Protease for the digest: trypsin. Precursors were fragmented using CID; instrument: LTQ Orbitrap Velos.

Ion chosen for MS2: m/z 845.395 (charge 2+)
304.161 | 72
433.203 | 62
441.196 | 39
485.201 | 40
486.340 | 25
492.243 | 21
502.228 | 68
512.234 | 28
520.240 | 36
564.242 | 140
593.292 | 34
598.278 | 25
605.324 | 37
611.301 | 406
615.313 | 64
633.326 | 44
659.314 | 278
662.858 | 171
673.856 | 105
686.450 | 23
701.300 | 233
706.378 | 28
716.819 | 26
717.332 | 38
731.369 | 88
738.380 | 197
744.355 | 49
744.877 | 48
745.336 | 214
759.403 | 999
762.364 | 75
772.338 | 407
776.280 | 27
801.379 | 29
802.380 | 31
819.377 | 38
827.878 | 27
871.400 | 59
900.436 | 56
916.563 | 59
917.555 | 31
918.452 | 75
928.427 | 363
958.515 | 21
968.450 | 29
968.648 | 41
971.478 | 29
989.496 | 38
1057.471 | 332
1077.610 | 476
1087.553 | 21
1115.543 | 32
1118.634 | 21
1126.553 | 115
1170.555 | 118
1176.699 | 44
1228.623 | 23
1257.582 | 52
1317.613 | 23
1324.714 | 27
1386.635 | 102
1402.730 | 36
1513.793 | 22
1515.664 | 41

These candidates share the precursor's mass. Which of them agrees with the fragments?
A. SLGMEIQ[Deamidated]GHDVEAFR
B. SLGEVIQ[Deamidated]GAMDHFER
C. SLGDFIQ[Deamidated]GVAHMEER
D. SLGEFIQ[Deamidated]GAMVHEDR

The answer is C.

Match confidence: 0.99
Peak annotations: 772.338 [y6]; 928.427 [y8]; 1057.471 [y9]; 659.314 [y11^2]; 701.300 [y5]; 745.336 [y13^2]; 564.242 [y4]; 1170.555 [y10]; 1126.553 [b11]; 1386.635 [b13]; 762.364 [b7]; 918.452 [b9]; 304.161 [y2]; 502.228 [b5-H2O]; 615.313 [b6-H2O]; 433.203 [y3]; 871.400 [y7]; 900.436 [b9-H2O]; 1257.582 [b12]; 744.355 [b7-H2O]; 633.326 [b6]; 1515.664 [b14]; 819.377 [b8]; 989.496 [b10]; 605.324 [a6]; 520.240 [b5]; 801.379 [b8-H2O]; 971.478 [b10-H2O]; 716.819 [y12^2]; 1317.613 [y11]; 492.243 [a5]